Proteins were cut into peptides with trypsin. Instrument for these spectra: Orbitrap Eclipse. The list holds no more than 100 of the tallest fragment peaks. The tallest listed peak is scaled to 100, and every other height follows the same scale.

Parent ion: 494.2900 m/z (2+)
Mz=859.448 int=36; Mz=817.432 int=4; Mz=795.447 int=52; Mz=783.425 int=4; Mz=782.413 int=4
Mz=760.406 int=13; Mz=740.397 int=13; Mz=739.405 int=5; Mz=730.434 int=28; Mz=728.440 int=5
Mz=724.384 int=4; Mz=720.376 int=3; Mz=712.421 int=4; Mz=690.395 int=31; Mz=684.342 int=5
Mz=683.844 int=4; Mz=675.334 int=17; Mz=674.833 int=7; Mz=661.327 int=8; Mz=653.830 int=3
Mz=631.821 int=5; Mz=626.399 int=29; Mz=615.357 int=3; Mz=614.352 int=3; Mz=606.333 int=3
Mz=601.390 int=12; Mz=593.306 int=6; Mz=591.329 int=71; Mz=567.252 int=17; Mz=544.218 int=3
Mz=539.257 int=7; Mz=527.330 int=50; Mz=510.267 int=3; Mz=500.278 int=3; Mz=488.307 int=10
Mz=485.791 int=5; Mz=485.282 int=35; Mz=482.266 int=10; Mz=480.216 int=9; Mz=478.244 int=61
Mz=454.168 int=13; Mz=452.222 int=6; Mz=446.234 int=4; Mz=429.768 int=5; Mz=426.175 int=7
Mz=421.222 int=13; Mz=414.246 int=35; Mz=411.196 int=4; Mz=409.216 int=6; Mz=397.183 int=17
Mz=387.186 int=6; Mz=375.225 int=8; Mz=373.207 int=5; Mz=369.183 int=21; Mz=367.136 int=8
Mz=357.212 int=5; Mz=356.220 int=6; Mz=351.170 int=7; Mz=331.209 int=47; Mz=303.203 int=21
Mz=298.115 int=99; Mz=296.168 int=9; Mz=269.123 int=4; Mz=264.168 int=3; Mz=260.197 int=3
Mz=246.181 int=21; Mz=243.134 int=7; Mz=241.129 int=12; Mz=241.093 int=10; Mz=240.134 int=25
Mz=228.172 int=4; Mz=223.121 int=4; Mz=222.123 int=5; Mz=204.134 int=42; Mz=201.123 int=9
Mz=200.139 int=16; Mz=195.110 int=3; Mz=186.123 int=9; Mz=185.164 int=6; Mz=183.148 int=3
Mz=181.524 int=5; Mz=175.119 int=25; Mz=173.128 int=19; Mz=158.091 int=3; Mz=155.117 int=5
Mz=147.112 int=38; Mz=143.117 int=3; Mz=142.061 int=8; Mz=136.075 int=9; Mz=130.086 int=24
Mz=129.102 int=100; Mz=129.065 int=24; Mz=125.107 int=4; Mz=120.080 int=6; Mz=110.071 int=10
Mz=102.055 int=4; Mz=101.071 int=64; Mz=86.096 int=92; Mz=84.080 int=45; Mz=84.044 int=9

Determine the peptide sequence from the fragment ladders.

Precursor at m/z 494.2900 and 2+, hence neutral mass 986.565 Da.

For the y series, read from the C-terminus and start from water plus a proton (19.018):
y1 147.112: +128.094 = K
y2 246.181: +99.069 = V
y3 375.225: +129.044 = E
y4 488.307: +113.082 = L/I
y5 601.390: +113.083 = L/I
y6 730.434: +129.044 = E
MH+ - last y ion: 257.14 = a gap that could be E + K, or R + T

That gives [257.14]ELLEVK; these steps do not settle the rest. Leu and Ile weigh the same, so both are written L.

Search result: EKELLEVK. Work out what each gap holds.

257.14 Da is EK, whose residues add up to 257.138.
Whole peptide: calculated 986.565 Da, measured 986.565.

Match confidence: 99%
Assignments:
129.102 → y1-H2O
86.096 → immonium L/I
84.080 → immonium K-NH3
147.112 → y1
485.282 → precursor-H2O++
730.434 → y6
240.134 → b2-H2O
130.086 → y1-NH3
246.181 → y2
601.390 → y5
488.307 → y4
84.044 → immonium E-H2O
375.225 → y3
387.186 → b3
356.220 → internal ELL
429.768 → y7++
357.212 → y3-H2O
724.384 → b6-H2O
228.172 → y2-H2O
102.055 → a1
712.421 → y6-H2O